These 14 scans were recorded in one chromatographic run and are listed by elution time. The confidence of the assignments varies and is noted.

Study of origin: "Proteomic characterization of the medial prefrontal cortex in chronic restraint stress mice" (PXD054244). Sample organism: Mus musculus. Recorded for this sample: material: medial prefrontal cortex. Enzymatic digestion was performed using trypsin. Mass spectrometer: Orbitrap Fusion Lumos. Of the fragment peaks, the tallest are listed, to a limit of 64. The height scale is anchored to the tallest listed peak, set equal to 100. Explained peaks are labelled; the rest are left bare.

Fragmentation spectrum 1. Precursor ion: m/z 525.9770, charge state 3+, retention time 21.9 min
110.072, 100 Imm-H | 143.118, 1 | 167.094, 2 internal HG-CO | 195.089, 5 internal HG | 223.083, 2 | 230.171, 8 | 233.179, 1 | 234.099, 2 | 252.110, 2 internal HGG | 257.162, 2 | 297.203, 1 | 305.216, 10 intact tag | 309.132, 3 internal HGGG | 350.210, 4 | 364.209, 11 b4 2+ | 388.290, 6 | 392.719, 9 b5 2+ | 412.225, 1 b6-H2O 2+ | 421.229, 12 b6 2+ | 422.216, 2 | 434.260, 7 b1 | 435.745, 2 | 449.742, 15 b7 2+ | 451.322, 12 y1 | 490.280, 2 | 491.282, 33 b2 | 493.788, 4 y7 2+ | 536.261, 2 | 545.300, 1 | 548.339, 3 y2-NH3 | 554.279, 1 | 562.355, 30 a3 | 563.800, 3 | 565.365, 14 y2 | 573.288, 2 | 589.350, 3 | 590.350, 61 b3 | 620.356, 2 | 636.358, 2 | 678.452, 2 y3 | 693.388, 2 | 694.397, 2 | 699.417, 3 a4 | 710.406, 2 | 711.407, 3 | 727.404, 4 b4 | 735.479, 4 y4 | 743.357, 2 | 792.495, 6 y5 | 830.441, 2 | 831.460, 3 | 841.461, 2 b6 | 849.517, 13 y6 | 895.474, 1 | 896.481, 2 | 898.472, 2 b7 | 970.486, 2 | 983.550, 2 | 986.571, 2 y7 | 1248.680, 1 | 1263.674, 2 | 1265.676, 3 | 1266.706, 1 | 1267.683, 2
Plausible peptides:
1. [+304.2071]-EGVHGGGLNK[+304.2071] (0.99)
Elemental formula: C56[13C]14H116N16[15N]4O20 | Matched intensity: 82% | Bonds covered: 9 of 9 | From protein: Profilin-2 (Pfn2, Q9JJV2) | Residues: 117-126

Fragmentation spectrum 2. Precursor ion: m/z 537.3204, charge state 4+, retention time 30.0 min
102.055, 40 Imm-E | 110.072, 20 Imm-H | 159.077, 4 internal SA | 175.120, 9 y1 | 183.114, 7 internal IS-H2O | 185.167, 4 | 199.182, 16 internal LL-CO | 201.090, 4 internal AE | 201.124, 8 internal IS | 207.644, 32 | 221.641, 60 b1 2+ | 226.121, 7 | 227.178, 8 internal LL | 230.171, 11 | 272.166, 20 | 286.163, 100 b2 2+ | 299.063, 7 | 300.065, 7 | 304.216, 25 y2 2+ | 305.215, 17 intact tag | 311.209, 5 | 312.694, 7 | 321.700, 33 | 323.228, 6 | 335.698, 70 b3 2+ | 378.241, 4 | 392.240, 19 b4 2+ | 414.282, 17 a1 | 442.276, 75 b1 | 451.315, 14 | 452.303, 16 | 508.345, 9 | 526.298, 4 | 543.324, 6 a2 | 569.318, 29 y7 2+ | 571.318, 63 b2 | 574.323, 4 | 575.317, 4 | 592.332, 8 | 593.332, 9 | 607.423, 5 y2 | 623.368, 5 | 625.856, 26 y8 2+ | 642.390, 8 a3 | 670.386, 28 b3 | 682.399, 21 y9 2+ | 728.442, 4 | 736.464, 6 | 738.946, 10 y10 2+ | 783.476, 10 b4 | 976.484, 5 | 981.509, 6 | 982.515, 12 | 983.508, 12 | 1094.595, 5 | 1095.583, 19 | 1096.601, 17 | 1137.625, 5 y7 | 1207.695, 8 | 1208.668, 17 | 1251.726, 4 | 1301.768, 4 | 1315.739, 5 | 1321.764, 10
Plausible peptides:
1. [+304.2071]-HEVLLISAEQDK[+304.2071]R (0.99)
Elemental formula: C82[13C]14H162N22[15N]4O28 | Matched intensity: 67% | Bonds covered: 8 of 12 | From protein: Vigilin (Hdlbp, Q8VDJ3) | Residues: 210-222

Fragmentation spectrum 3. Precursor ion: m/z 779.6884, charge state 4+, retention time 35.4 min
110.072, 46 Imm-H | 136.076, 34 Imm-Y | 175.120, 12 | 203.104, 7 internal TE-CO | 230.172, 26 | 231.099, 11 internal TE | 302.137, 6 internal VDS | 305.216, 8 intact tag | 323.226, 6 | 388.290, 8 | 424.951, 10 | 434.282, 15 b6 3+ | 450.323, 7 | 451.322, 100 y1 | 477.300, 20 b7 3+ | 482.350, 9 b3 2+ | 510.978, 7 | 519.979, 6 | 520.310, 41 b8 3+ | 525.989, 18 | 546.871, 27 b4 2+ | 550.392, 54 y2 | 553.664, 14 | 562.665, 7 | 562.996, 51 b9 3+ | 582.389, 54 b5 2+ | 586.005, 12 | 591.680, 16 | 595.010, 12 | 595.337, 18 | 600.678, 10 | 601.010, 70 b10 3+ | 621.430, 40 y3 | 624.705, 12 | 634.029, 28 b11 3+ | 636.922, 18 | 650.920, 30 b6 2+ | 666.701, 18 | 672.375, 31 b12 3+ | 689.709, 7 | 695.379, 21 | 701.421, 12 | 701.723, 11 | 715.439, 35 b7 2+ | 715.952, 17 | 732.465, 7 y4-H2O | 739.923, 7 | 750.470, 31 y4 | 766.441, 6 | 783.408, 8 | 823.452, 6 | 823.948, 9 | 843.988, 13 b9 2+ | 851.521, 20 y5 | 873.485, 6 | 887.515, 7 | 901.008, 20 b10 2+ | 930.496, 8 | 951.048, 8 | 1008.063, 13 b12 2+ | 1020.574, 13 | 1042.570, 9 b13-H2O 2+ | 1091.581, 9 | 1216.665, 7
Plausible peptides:
1. [+304.2071]-K[+304.2071]LLEAHEEQNVDSYTEAVK[+304.2071] (0.99)
Elemental formula: C119[13C]21H226N28[15N]6O44 | Matched intensity: 68% | Bonds covered: 15 of 18 | From protein: Alpha-soluble NSF attachment protein (Napa, Q9DB05) | Residues: 246-264

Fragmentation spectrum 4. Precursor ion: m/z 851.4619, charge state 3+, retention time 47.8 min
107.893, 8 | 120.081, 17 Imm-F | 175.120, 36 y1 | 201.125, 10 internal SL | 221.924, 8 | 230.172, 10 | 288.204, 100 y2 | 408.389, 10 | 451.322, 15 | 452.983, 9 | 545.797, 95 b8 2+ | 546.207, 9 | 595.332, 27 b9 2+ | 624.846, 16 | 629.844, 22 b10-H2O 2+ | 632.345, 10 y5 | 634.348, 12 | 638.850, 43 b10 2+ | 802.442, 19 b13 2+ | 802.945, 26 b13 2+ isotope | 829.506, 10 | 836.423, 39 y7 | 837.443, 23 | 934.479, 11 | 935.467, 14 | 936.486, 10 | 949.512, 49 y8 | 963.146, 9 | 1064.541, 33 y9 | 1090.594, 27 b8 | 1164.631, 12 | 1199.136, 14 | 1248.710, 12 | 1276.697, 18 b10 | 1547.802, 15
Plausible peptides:
1. [+304.2071]-LRGEAGSDVSLVDLGFQTDLR (0.90)
Elemental formula: C104[13C]7H183N29[15N]2O37 | Matched intensity: 72% | Bonds covered: 9 of 20 | From protein: Choline transporter-like protein 2 (Slc44a2, Q8BY89) | Residues: 286-306

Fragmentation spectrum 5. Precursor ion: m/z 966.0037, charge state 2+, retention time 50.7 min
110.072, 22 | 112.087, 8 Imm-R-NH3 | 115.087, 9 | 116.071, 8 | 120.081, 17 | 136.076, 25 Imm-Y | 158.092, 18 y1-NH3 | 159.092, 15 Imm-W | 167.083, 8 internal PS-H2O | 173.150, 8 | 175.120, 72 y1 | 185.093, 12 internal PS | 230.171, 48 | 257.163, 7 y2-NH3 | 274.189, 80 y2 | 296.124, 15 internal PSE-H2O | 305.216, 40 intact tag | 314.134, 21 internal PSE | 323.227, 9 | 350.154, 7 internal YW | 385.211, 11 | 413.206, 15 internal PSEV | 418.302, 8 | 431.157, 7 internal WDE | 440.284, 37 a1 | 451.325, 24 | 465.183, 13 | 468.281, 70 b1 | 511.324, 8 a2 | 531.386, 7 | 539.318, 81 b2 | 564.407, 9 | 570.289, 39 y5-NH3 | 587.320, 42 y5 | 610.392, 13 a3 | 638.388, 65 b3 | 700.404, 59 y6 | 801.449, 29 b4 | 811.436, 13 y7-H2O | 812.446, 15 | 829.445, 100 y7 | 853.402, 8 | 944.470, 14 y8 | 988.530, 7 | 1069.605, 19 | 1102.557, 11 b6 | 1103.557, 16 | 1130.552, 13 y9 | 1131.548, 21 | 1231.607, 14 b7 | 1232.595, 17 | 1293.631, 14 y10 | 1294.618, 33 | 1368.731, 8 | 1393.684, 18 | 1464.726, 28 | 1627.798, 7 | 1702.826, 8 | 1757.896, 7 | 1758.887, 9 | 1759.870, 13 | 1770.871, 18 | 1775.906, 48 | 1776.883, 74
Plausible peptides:
1. [+304.2071]-YAVYWDELPSEVR (0.99)
Elemental formula: C84[13C]7H132N18[15N]2O26 | Matched intensity: 63% | Bonds covered: 10 of 12 | From protein: Triacylglycerol hydrolase DDHD2 (Ddhd2, Q80Y98) | Residues: 99-111

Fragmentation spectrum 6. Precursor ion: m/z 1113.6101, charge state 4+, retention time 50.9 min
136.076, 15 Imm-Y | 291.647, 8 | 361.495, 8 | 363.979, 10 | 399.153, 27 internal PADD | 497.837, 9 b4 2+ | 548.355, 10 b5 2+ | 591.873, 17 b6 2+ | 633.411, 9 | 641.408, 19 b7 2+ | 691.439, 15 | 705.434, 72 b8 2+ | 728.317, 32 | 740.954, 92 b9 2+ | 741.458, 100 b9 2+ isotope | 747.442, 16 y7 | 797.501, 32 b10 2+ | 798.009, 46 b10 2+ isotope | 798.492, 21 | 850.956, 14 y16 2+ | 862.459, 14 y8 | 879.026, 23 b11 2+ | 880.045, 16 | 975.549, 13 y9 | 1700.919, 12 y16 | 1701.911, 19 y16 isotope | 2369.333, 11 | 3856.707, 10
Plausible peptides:
1. [+304.2071]-K[+304.2071]GSITSVQAIYVPADDLTDPAPATTFAHLDATTVLSR (0.90)
Elemental formula: C186[13C]14H322N46[15N]4O63 | Matched intensity: 80% | Bonds covered: 12 of 36 | From protein: ATP synthase F(1) complex catalytic subunit beta, mitochondrial (Atp5f1b, P56480) | Residues: 351-387

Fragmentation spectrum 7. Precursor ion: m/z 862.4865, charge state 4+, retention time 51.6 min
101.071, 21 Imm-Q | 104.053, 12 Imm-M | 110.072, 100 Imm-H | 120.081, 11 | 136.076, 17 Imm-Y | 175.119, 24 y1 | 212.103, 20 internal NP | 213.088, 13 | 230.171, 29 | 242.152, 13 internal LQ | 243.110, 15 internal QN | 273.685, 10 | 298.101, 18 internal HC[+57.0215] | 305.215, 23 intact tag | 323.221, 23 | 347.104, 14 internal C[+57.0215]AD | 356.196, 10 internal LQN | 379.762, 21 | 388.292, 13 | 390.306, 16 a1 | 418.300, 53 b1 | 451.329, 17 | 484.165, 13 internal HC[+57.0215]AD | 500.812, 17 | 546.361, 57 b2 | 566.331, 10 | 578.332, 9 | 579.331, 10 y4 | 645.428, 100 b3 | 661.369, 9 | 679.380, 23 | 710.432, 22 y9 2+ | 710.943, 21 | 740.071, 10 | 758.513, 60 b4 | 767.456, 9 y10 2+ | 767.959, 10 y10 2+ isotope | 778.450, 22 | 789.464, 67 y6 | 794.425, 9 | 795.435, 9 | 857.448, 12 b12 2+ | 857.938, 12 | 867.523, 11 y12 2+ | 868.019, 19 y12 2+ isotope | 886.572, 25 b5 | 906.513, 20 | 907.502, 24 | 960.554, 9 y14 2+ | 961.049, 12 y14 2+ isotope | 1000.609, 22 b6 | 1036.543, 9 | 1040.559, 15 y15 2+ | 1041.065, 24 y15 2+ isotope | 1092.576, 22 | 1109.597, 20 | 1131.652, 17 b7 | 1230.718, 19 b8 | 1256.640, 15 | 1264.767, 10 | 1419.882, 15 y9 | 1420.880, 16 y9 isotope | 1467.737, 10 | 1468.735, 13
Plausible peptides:
1. [+304.2071]-IQVLQNMVHC[+57.0215]ADLSNPTK[+304.2071]PLQLYR (0.90)
Elemental formula: C140[13C]14H254N38[15N]4O42S2 | Matched intensity: 68% | Bonds covered: 16 of 23 | From protein: 3',5'-cyclic-AMP phosphodiesterase 4D (Pde4d, Q01063) | Residues: 548-571
Likely also present: [+304.2071]-IC[+57.0215]TVQPNPDYGGAITFLEER, 3+, precursor 862.11. Ions: b2 (578.332), b3 (679.380), b4 (778.450), b5 (906.513), y10 (1092.576)

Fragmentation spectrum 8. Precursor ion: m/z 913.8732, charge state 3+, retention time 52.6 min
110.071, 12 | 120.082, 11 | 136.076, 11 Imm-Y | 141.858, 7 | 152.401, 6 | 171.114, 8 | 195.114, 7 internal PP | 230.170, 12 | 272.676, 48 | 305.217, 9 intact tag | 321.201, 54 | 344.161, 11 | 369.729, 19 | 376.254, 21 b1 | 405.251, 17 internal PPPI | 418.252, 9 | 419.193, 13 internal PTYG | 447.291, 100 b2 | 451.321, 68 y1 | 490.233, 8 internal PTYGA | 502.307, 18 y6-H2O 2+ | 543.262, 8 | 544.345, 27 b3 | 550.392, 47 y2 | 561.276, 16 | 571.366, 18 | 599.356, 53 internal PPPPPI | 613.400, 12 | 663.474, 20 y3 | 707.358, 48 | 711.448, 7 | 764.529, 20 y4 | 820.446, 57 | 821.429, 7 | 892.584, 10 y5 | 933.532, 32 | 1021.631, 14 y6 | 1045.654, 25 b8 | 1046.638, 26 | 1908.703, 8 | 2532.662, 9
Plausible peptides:
1. [+304.2071]-AAPPPPPIPTYGAALEQTLVK[+304.2071] (0.99)
Elemental formula: C116[13C]14H209N25[15N]4O34 | Matched intensity: 52% | Bonds covered: 10 of 20 | From protein: RNA binding protein fox-1 homolog 3 (Rbfox3, Q8BIF2) | Residues: 240-260

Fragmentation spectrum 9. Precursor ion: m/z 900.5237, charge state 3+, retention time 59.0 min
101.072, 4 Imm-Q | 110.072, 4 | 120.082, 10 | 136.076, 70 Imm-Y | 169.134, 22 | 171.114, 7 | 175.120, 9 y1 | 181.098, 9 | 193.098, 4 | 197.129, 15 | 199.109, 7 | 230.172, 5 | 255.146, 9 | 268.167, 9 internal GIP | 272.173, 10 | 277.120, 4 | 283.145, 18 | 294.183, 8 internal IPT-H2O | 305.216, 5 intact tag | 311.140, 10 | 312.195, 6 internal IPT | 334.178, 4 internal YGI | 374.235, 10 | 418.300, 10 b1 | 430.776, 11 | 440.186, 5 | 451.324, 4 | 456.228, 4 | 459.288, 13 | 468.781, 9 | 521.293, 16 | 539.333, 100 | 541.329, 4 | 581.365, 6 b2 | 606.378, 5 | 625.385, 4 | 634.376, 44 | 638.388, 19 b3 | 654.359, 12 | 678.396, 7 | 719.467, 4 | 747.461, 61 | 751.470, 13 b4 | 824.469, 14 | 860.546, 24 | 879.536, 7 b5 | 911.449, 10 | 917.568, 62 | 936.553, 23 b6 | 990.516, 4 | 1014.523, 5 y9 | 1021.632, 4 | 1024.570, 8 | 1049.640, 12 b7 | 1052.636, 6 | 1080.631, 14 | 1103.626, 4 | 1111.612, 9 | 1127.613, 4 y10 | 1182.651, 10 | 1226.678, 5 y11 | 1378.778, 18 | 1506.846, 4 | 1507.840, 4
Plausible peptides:
1. [+304.2071]-LYGIQGIPTLIVLDPQGEVITR (0.90)
Elemental formula: C118[13C]7H208N28[15N]2O35 | Matched intensity: 26% | Bonds covered: 11 of 21 | From protein: Nucleoredoxin (Nxn, P97346) | Residues: 269-290
Likely also present: [+304.2071]-SEILLGYLGAPVASSIGLNGPLPR, 3+, precursor 900.19. Ions: y2 (272.173), b2 (521.293), y5 (539.333), b3 (634.376), b4 (747.461), b5 (860.546), b6 (917.568), b7 (1080.631)

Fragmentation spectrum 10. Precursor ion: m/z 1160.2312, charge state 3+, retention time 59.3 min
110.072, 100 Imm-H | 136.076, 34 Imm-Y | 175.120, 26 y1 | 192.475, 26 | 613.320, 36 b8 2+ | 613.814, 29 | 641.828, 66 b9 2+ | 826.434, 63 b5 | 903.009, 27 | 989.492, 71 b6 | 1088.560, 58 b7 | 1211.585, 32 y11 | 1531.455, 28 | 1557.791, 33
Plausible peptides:
1. [+304.2071]-ESTFGYVHGVSGPVVTAC[+57.0215]DMAGAAMYELVR (0.60)

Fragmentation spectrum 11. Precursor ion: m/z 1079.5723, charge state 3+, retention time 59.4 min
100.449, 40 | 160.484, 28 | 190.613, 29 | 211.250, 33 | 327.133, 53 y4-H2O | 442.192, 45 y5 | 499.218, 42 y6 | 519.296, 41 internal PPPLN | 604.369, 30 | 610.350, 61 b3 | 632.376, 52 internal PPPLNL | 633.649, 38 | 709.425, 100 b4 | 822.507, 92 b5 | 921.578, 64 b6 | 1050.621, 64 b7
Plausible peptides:
1. [+304.2071]-FSAVLVEPPPLNLPSAGLSSQELSGPGDGP (0.60)

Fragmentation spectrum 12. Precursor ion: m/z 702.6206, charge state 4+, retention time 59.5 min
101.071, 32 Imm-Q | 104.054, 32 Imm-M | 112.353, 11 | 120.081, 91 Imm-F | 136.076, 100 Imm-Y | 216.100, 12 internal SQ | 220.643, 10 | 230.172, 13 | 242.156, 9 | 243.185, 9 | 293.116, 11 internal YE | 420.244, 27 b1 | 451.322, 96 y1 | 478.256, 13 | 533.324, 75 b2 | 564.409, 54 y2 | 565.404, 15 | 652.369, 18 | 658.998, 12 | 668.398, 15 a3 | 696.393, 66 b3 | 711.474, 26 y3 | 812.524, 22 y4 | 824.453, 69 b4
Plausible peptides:
1. [+304.2071]-DLYQMSDSQLYEAFTFLK[+304.2071] (0.90)
Elemental formula: C117[13C]14H197N23[15N]4O38S | Matched intensity: 87% | Bonds covered: 8 of 17 | From protein: Dihydropyrimidinase-related protein 1 (Crmp1, P97427) | Residues: 172-189

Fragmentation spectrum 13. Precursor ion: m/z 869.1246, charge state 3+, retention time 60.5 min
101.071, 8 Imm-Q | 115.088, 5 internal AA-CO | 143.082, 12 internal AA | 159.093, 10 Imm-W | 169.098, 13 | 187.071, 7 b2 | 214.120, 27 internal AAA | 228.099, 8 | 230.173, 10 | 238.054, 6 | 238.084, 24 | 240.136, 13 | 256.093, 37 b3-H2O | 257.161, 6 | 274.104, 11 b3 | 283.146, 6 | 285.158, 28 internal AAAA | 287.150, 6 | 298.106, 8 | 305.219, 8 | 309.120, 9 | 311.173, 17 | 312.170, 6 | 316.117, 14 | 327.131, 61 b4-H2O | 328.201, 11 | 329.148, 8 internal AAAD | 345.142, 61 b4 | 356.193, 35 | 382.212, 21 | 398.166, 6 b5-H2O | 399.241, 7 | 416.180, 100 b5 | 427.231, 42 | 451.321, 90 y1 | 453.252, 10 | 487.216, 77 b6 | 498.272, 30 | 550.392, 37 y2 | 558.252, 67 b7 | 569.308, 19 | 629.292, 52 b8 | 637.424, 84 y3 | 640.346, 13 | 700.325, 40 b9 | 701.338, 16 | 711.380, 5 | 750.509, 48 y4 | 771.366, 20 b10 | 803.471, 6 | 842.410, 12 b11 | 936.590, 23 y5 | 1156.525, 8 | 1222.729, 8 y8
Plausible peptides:
1. [+42.0106]-GSSAAAAAAAAAAAAAADSAQWLSVK[+304.2071] (0.99)
Elemental formula: C106[13C]7H182N30[15N]2O38 | Matched intensity: 71% | Bonds covered: 16 of 25 | From protein: HECT domain E3 ubiquitin protein ligase 4 (Hectd4, E9Q2E4) | Residues: 2-27

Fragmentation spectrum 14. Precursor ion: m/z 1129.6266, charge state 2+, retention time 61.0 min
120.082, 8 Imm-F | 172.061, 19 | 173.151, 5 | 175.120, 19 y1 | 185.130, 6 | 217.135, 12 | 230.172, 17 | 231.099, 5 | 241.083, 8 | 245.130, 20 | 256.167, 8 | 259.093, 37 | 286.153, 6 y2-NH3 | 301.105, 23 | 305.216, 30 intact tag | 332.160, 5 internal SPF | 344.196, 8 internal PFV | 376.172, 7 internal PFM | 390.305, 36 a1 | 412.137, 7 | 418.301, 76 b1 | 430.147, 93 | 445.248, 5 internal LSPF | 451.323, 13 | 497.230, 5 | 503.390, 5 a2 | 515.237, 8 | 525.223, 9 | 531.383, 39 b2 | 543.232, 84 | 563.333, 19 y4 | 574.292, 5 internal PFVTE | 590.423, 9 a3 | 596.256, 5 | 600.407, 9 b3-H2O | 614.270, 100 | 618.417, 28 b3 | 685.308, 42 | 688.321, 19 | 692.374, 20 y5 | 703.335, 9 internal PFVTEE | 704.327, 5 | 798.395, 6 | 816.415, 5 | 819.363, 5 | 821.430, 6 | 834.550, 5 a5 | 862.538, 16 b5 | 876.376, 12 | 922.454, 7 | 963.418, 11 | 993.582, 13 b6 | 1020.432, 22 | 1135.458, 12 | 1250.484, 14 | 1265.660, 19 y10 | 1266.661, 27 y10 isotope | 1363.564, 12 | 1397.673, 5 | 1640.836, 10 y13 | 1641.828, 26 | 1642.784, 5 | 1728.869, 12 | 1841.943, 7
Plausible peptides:
1. [+304.2071]-LLSPFMPFVTEELFQR (0.90)
Elemental formula: C101[13C]7H165N21[15N]2O27S | Matched intensity: 38% | Bonds covered: 8 of 15 | From protein: Valine--tRNA ligase (Vars1, Q9Z1Q9) | Residues: 1058-1073